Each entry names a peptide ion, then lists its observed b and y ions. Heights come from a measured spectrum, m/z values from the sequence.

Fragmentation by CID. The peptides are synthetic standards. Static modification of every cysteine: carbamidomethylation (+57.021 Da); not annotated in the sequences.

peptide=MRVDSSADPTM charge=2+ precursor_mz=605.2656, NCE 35
251.106:49 "y2"
288.149:16 "b2"
295.142:4 "b5^2"
348.159:590 "y3"
374.176:3 "b7^2"
387.217:15 "b3"
431.690:11 "b8^2"
463.186:188 "y4"
480.216:57 "b9^2"
502.244:57 "b4"
530.740:485 "b10^2"
534.223:33 "y5"
589.276:57 "b5"
621.255:17 "y6"
676.308:43 "b6"
708.287:32 "y7"
747.345:224 "b7"
823.314:21 "y8"
862.372:999 "b8"
922.382:33 "y9"
959.425:44 "b9"
1060.473:131 "b10"
1078.483:4 "y10"

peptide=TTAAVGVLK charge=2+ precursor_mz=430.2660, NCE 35
147.113:11 "y1"
203.103:293 "b2"
258.181:1 "y5^2"
260.197:27 "y2"
274.140:26 "b3"
293.700:1 "y6^2"
329.218:16 "y7^2"
345.177:55 "b4"
359.265:11 "y3"
379.742:36 "y8^2"
416.287:104 "y4"
444.245:26 "b5"
501.267:7 "b6"
515.355:110 "y5"
586.392:168 "y6"
600.335:19 "b7"
657.429:999 "y7"
713.419:13 "b8"
758.477:22 "y8"

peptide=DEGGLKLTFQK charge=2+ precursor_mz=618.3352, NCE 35
245.077:36 "b2"
275.171:31 "y2"
302.098:9 "b3"
357.195:13 "b7^2"
359.120:32 "b4"
382.737:13 "y6^2"
422.240:60 "y3"
439.279:13 "y7^2"
467.790:58 "y8^2"
472.204:77 "b5"
481.253:9 "b9^2"
496.300:650 "y9^2"
523.287:134 "y4"
545.282:23 "b10^2"
560.822:999 "y10^2"
600.299:248 "b6"
636.372:166 "y5"
713.383:93 "b7"
764.466:178 "y6"
814.430:81 "b8"
877.551:51 "y7"
934.572:37 "y8"
961.499:128 "b9"
991.594:97 "y9"
1089.557:170 "b10"
1120.636:2 "y10"

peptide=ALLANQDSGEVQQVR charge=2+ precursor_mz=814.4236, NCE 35
274.187:141 "y2"
298.213:126 "b3"
369.250:123 "b4"
402.246:403 "y3"
408.222:3 "y7^2"
483.293:85 "b5"
509.252:4 "y9^2"
530.305:999 "y4"
573.281:21 "y10^2"
611.351:176 "b6"
629.373:620 "y5"
630.302:295 "y11^2"
665.821:313 "y12^2"
722.363:885 "y13^2"
726.378:262 "b7"
758.416:163 "y6"
815.437:1 "y7"
870.432:49 "b9"
902.469:643 "y8"
999.474:328 "b10"
1017.496:840 "y9"
1098.543:572 "b11"
1145.555:364 "y10"
1226.601:358 "b12"
1259.597:643 "y11"
1330.635:235 "y12"
1354.660:216 "b13"
1443.719:24 "y13"
1453.728:316 "b14"

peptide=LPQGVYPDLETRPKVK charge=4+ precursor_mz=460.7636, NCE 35
147.113:1 "y1"
157.781:7 "y4^3"
211.144:6 "b2"
243.497:4 "y6^3"
246.181:2 "y2"
286.512:1 "y7^3"
314.219:7 "y5^2"
324.206:21 "y8^3"
339.203:5 "b3"
364.742:59 "y6^2"
394.900:994 "y10^3"
396.224:41 "b4"
429.264:60 "y7^2"
449.254:271 "y11^3"
471.329:4 "y4"
482.277:1 "y12^3"
485.806:115 "y8^2"
495.293:626 "b5"
501.284:8 "y13^3"
532.291:6 "b14^3"
543.319:206 "y9^2"
565.314:1 "b15^3"
576.321:67 "y15^3"
591.846:999 "y10^2"
627.430:1 "y5"
658.356:298 "b6"
673.377:132 "y11^2"
722.912:1 "y12^2"
728.478:2 "y6"
751.422:1 "y13^2"
755.409:1 "b7"
847.467:1 "b15^2"
870.436:18 "b8"
970.604:1 "y8"
983.520:1 "b9"
1112.562:1 "b10"

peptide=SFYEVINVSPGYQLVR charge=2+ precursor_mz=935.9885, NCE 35
274.187:4 "y2"
387.271:8 "y3"
398.171:4 "b3"
460.253:1 "y8^2"
515.330:41 "y4"
527.214:22 "b4"
623.351:6 "y11^2"
626.282:55 "b5"
678.393:19 "y5"
735.415:15 "y6"
737.407:18 "y13^2"
739.366:75 "b6"
818.938:57 "y14^2"
832.468:999 "y7"
853.409:71 "b7"
892.473:43 "y15^2"
919.500:699 "y8"
952.477:320 "b8"
1018.568:95 "y9"
1039.510:496 "b9"
1132.611:184 "y10"
1193.584:7 "b11"
1245.695:78 "y11"
1344.763:19 "y12"
1356.647:50 "b12"
1473.806:11 "y13"
1484.706:24 "b13"
1597.790:20 "b14"
1696.858:48 "b15"